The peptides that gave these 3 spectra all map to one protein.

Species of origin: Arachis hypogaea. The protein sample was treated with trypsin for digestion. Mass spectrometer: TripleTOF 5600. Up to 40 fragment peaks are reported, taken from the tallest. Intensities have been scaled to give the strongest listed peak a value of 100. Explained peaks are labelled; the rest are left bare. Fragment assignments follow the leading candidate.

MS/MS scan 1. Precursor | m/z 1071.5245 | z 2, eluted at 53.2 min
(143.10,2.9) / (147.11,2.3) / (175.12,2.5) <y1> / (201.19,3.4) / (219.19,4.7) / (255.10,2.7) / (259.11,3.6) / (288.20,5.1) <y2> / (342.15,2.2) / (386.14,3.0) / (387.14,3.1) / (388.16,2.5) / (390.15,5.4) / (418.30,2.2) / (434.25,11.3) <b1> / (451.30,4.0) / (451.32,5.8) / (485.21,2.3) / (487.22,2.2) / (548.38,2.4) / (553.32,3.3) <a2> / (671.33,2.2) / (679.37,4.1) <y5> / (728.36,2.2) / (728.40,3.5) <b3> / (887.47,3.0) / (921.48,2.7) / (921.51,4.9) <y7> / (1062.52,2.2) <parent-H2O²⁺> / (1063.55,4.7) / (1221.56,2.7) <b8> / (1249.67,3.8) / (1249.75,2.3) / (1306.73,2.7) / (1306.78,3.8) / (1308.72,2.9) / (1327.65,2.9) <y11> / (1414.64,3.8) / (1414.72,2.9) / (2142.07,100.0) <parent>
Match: (+304.21)-EFFSFSGDIEYVELR
Conf.: confident

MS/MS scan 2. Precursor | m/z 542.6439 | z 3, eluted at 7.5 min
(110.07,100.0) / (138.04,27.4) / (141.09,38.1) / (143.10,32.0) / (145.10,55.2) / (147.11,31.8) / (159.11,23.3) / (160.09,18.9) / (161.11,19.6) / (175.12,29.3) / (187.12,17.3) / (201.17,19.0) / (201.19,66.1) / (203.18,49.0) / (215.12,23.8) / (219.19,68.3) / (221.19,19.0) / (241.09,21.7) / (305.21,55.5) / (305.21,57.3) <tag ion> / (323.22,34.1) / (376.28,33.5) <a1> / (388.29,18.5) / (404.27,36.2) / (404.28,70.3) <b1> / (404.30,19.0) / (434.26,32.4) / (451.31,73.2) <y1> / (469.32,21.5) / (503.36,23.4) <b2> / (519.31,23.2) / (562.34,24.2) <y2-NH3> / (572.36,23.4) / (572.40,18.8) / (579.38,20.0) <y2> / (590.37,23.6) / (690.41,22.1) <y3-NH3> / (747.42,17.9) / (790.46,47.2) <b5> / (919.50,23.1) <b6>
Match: (+304.21)-VVSAEEQQK(+304.21)
Conf.: confident

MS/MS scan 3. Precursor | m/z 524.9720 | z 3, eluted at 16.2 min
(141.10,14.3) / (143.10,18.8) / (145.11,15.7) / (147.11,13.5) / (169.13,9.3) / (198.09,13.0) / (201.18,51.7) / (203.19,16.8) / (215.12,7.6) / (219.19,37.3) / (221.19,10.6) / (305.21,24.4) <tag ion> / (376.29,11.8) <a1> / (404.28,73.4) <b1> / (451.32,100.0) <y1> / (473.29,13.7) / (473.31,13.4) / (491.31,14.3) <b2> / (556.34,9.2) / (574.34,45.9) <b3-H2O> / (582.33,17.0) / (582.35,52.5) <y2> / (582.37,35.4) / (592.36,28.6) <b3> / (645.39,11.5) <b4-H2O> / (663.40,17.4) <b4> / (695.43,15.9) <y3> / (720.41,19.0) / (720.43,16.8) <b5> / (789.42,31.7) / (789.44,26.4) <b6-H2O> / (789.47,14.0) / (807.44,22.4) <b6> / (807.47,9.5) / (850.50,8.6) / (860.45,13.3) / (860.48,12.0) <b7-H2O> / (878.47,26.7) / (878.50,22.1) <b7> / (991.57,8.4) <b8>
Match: (+304.21)-VSTAGSALMK(+304.21)
Conf.: confident

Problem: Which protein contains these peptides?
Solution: RRM domain-containing protein (Ahy_Scaffold1g107411, A0A444WVS5).

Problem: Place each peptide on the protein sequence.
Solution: EFFSFSGDIEYVELR (23-37), VSTAGSALMK (194-203), VVSAEEQQK (236-244).

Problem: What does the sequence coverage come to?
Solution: 34 of 281 residues, which is 12%.